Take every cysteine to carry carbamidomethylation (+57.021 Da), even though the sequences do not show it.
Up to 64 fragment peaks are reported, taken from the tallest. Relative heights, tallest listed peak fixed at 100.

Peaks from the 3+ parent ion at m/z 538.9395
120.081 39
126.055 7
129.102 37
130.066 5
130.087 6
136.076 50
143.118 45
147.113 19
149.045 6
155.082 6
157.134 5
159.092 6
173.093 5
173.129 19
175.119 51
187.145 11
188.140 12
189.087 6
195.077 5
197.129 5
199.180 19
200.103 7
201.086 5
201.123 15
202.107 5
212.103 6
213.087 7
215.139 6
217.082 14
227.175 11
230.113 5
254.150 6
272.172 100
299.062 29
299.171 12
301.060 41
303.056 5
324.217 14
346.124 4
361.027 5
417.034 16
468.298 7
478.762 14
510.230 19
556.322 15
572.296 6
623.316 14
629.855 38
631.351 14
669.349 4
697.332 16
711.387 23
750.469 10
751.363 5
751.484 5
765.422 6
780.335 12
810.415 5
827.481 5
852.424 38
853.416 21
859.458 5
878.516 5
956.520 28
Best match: LSEEAEPDIYHAIK (prob. 0.99)
Modified residues: none | Monoisotopic mass: 1613.7937 Da | Precursor error: +1.8 ppm | Share of listed intensity explained: 22% | Cleavages seen: 7 of 13 | Residues the ladder does not order: E3-E6, D8-I9, H11-I13
Marked peaks: y1 147.11, y4 468.30, y5 631.35, y7 859.46, y8 956.52, y8++ 478.76, y13++ 751.36, b2 201.12, y1-H2O 129.10, y1-NH3 130.09, a2 173.13, Imm-Y 136.08

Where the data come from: Digest: trypsin. Spectra from Q Exactive HF, fragmentation method HCD.